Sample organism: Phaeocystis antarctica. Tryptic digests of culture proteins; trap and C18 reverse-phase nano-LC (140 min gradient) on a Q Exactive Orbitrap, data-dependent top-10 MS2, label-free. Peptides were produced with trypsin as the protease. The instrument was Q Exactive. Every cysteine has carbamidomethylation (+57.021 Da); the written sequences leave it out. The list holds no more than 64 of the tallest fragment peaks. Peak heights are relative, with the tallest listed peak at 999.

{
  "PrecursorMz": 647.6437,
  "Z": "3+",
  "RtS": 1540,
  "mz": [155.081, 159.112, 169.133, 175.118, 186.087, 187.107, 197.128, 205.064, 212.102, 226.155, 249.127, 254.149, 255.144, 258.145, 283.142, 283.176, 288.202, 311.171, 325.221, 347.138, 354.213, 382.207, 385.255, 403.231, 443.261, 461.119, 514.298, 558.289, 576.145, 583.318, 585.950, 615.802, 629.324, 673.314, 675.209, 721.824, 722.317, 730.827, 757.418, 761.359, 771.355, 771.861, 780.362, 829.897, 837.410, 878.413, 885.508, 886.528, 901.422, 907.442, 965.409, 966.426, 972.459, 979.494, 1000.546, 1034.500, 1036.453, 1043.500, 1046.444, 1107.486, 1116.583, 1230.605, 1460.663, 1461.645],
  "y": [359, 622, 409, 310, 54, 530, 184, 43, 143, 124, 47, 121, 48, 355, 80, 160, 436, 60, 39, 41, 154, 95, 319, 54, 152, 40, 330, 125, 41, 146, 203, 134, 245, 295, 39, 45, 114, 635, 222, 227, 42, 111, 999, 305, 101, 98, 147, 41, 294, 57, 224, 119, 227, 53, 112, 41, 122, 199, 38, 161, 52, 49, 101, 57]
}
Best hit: AGGPVVDDDDDKKDEPIR
Confidence in the match: 99%
Other candidates: none close
Mods: none
Explained intensity: 60%
Backbone bonds with an ion: 15 of 17
Protein: AAA+ ATPase domain-containing protein (PANT1444_LOCUS8065, A0A7S0EFJ1)
Location: 2-19
Protein's organism: Phaeocystis antarctica
Measured neutral mass: 1939.909 Da
Residues the ladder does not order: A1-G3
Interpreted peaks:
y13²⁺ 780.362
y12²⁺ 730.827
y2 288.202
internal-PV-CO 169.133
internal-GP 155.081
y4 514.298
y3 385.255
y1 175.118
y14²⁺ 829.897
y11²⁺ 673.314
y5 629.324
y6 757.418
y15³⁺ 585.950
internal-PV 197.128
a5 354.213
y7²⁺ 443.261
y7 885.508
internal-GGP 212.102
y10²⁺ 615.802
y9²⁺ 558.289
internal-GPV 254.149
y12-NH3²⁺ 722.317
y8 1000.546
b5 382.207
b4 283.142
internal-GGPV 311.171
b3 186.087
y10 1230.605
a4 255.144
y12-H2O²⁺ 721.824
y13-H2O²⁺ 771.355